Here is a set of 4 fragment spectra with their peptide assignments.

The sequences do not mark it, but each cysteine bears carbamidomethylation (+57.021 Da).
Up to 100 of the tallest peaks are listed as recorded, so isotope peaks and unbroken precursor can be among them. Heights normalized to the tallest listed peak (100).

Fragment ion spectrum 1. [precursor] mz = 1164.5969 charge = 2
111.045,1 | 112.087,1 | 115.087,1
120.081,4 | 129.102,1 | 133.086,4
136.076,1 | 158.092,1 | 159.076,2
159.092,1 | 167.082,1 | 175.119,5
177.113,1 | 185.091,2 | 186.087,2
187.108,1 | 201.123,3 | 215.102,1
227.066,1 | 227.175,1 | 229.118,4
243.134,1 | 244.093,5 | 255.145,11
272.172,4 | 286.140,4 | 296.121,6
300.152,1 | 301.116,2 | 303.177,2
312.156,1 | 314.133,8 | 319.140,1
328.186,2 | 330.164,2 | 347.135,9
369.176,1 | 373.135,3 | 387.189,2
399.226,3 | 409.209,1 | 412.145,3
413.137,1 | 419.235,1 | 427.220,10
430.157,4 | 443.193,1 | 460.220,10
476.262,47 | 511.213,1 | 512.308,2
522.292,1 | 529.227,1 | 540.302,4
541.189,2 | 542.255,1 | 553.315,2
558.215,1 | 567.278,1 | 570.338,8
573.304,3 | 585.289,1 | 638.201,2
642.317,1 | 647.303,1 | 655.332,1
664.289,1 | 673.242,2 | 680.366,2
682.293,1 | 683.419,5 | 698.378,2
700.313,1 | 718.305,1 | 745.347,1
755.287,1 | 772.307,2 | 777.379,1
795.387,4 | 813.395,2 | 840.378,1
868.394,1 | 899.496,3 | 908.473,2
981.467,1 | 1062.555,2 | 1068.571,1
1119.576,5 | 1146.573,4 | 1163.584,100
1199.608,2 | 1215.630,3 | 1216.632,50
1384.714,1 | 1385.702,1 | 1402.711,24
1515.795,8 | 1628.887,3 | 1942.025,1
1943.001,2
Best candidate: DLGTPSELIWPGYSELPAVQR
ID confidence: 99%
Mass error: -0.2 ppm; Intensity explained: 40%; Backbone bonds with an ion: 14 of 20; Neutral mass: 2327.179 Da
Fragment ions: {"175.119": "y(1)", "303.177": "y(2)", "570.338": "y(5)", "683.419": "y(6)", "899.496": "y(8)", "1062.555": "y(9)", "1119.576": "y(10)", "1216.632": "y(11)", "1402.711": "y(12)", "1515.795": "y(13)", "1628.887": "y(14)", "1942.025": "y(17)", "229.118": "b(2)", "286.140": "b(3)", "387.189": "b(4)", "700.313": "b(7)", "813.395": "b(8)", "158.092": "y(1)-NH3", "553.315": "y(5)-NH3", "1199.608": "y(11)-NH3", "1384.714": "y(12)-H2O", "369.176": "b(4)-H2O", "795.387": "b(8)-H2O", "908.473": "b(9)-H2O", "201.123": "a(2)", "159.076": "int(GT)", "167.082": "int(PS-H2O)", "185.091": "int(PS)", "227.175": "int(LI)", "243.134": "int(EL)", "296.121": "int(PSE-H2O)", "312.156": "int(SEL-H2O)", "314.133": "int(PSE)", "330.164": "int(SEL)", "427.220": "int(PSEL)", "540.302": "int(PSELI)", "647.303": "int(PGYSEL)", "112.087": "immonium R-NH3", "136.076": "immonium Y", "159.092": "immonium W"}

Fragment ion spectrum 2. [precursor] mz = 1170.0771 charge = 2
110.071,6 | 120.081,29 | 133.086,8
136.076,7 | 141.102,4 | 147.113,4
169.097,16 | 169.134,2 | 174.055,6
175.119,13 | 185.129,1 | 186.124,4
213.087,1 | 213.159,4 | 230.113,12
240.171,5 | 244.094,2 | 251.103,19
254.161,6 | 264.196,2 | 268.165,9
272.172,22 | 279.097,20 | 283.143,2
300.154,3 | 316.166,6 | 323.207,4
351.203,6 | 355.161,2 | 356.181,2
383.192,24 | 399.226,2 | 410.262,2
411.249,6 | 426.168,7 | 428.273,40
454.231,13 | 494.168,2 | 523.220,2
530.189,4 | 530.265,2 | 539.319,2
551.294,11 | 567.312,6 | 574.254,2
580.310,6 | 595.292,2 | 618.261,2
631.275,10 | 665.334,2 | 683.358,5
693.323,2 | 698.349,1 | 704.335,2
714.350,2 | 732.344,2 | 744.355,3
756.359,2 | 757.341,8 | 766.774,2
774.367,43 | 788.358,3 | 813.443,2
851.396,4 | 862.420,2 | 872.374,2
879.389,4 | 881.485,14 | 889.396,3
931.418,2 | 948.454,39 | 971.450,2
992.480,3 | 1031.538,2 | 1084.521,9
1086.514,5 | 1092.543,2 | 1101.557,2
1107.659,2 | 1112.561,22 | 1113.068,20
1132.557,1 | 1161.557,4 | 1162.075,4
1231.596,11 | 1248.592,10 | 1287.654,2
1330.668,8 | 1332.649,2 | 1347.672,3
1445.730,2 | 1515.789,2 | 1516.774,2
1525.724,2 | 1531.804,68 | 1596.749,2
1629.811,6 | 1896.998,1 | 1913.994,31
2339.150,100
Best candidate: DYFPAVDAIVFLVDACDRPR
ID confidence: 99%
Mass error: -0.8 ppm; Intensity explained: 73%; Backbone bonds with an ion: 14 of 19; Neutral mass: 2338.140 Da
Fragment ions: {"175.119": "y(1)", "272.172": "y(2)", "428.273": "y(3)", "774.367": "y(6)", "889.396": "y(7)", "1101.557": "y(9)", "1347.672": "y(11)", "1531.804": "y(13)", "1913.994": "y(17)", "1112.561": "y(19)^2", "279.097": "b(2)", "426.168": "b(3)", "523.220": "b(4)", "693.323": "b(6)", "879.389": "b(8)", "992.480": "b(9)", "254.161": "y(2)-H2O", "410.262": "y(3)-H2O", "411.249": "y(3)-NH3", "756.359": "y(6)-H2O", "757.341": "y(6)-NH3", "872.374": "y(7)-NH3", "1084.521": "y(9)-NH3", "1231.596": "y(10)-NH3", "1330.668": "y(11)-NH3", "665.334": "y(11)-H2O^2", "1629.811": "y(14)-NH3", "251.103": "a(2)", "851.396": "a(8)", "1161.557": "precursor-NH3^2", "2339.150": "precursor", "141.102": "int(PA-CO)", "169.097": "int(PA)", "185.129": "int(AI)", "213.159": "int(IV)", "268.165": "int(PAV)", "300.154": "int(DAI)", "316.166": "int(FPA)", "383.192": "int(PAVD)", "399.226": "int(VDAI)", "454.231": "int(PAVDA)", "567.312": "int(PAVDAI)", "120.081": "immonium F", "136.076": "immonium Y", "1113.068": "y(19)^2 13C"}

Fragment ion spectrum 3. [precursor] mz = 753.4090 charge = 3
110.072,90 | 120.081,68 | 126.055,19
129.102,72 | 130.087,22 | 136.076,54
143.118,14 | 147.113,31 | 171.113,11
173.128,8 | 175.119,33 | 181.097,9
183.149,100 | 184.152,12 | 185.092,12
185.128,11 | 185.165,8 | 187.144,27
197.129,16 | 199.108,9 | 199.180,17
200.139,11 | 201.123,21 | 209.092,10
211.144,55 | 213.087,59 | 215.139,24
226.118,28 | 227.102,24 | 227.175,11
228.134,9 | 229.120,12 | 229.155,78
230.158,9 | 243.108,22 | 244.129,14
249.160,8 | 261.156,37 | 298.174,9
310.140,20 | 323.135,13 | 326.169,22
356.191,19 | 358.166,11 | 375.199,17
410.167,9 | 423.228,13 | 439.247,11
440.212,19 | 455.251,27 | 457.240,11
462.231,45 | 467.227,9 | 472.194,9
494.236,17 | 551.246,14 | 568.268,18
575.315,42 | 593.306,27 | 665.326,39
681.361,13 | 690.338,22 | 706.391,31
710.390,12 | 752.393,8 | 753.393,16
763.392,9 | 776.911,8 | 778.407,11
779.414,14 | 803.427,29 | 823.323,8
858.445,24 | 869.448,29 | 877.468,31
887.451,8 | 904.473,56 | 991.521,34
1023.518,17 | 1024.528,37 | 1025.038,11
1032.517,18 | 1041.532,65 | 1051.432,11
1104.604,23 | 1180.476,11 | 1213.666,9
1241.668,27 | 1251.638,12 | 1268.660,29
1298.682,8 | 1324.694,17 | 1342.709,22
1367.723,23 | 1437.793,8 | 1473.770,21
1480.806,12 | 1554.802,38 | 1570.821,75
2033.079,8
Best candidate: IPPDINQLVNLHTLDISNNK
ID confidence: 99%
Mass error: -0.7 ppm; Intensity explained: 43%; Backbone bonds with an ion: 15 of 19; Neutral mass: 2257.205 Da
Fragment ions: {"147.113": "y(1)", "261.156": "y(2)", "375.199": "y(3)", "462.231": "y(4)", "575.315": "y(5)", "690.338": "y(6)", "803.427": "y(7)", "904.473": "y(8)", "1041.532": "y(9)", "1268.660": "y(11)", "1367.723": "y(12)", "1480.806": "y(13)", "211.144": "b(2)", "423.228": "b(4)", "778.407": "b(7)", "1104.604": "b(10)", "129.102": "y(1)-H2O", "130.087": "y(1)-NH3", "244.129": "y(2)-NH3", "887.451": "y(8)-NH3", "1023.518": "y(9)-H2O", "1251.638": "y(11)-NH3", "1437.793": "b(13)-H2O", "183.149": "a(2)", "310.140": "int(PPD)", "326.169": "int(PDI)", "356.191": "int(INQ)", "440.212": "int(PDIN)", "467.227": "int(HTLD)", "568.268": "int(PDINQ)", "665.326": "int(PPDINQ)", "681.361": "int(PDINQL)", "110.072": "immonium H", "184.152": "a(2) 13C"}

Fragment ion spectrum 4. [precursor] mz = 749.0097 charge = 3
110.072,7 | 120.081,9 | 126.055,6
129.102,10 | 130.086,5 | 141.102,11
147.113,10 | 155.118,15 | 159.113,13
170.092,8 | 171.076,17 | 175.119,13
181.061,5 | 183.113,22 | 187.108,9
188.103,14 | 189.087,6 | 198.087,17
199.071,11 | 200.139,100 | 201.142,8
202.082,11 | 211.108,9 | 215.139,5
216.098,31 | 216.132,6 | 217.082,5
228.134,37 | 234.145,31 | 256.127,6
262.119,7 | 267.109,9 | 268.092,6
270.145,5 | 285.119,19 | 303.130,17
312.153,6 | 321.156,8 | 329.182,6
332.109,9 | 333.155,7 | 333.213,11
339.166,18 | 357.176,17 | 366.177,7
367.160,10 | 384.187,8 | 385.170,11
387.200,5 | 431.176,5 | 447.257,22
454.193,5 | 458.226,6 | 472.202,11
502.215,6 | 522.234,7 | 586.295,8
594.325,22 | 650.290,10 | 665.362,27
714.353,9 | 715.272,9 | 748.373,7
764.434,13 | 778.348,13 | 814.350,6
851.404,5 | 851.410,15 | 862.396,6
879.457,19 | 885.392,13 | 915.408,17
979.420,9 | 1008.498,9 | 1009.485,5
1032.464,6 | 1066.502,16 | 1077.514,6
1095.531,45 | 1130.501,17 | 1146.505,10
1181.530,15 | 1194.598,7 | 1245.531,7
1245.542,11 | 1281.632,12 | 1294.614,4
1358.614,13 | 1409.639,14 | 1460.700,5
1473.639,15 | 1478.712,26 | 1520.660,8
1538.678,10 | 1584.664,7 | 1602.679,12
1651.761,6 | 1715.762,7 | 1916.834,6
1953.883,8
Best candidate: NLTSNLEDLDSQHQQAM[Oxidation]ER
ID confidence: 99%
Mass error: -0.2 ppm; Intensity explained: 43%; Backbone bonds with an ion: 13 of 18; Neutral mass: 2244.007 Da
Fragment ions: {"175.119": "y(1)", "522.234": "y(4)", "650.290": "y(5)", "778.348": "y(6)", "915.408": "y(7)", "1130.501": "y(9)", "1245.531": "y(10)", "1358.614": "y(11)", "1473.639": "y(12)", "1602.679": "y(13)", "1715.762": "y(14)", "1916.834": "y(16)", "228.134": "b(2)", "329.182": "b(3)", "862.396": "b(15)^2", "387.200": "y(3)-CH4SO", "586.295": "y(5)-CH4SO", "714.353": "y(6)-CH4SO", "851.410": "y(7)-CH4SO", "1066.502": "y(9)-CH4SO", "1181.530": "y(10)-CH4SO", "1294.614": "y(11)-CH4SO", "1409.639": "y(12)-CH4SO", "1538.678": "y(13)-CH4SO", "1584.664": "y(13)-H2O", "1651.761": "y(14)-CH4SO", "1953.883": "y(17)-CH4SO", "211.108": "b(2)-NH3", "312.153": "b(3)-NH3", "200.139": "a(2)", "285.119": "int(TSN-H2O)", "303.130": "int(TSN)", "339.166": "int(NLE-H2O)", "357.176": "int(NLE)", "431.176": "int(DLDS)", "472.202": "int(NLED)", "110.072": "immonium H", "201.142": "a(2) 13C"}

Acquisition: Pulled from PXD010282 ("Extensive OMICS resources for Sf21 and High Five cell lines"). Species in the dataset: Spodoptera frugiperda and Trichoplusia ni. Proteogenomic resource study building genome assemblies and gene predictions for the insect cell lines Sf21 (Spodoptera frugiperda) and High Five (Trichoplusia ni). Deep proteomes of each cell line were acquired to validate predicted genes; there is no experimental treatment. Protein cleavage by trypsin. These are deconvoluted peaks, so an ion of higher charge, the precursor included, can appear at its 1+ m/z.